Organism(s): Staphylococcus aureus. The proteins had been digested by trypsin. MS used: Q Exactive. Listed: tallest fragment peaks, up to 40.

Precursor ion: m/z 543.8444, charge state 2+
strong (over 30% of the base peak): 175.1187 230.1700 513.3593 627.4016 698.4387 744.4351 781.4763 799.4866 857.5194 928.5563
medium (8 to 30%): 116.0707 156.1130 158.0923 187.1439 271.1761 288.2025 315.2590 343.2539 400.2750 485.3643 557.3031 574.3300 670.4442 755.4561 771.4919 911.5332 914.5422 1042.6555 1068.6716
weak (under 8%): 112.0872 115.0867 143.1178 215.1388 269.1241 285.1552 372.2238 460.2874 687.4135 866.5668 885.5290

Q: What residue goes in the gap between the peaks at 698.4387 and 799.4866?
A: Difference 101.0479, in line with threonine (T) (residue mass 101.0477).

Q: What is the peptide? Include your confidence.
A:
- [TMT6plex]-LGINATIR (high)

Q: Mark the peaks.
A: 175.1187 is y1, 288.2025 is y2, 460.2874 is y4, 574.3300 is y5, 687.4135 is y6, 744.4351 is y7, 343.2539 is b1, 400.2750 is b2, 513.3593 is b3, 627.4016 is b4, 698.4387 is b5, 799.4866 is b6, 158.0923 is y1-17, 271.1761 is y2-17, 372.2238 is y3-17, 557.3031 is y5-17, 781.4763 is b6-18, 315.2590 is a1, 485.3643 is a3, 670.4442 is a5, 771.4919 is a6, 187.1439 is internal TI-28, 215.1388 is internal TI, 285.1552 is internal GIN, 112.0872 is imm R-17, 230.1700 is cleaved tag

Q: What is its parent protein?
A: Probable dual-specificity RNA methyltransferase RlmN (rlmN, Q99UQ0), residues 333 to 340.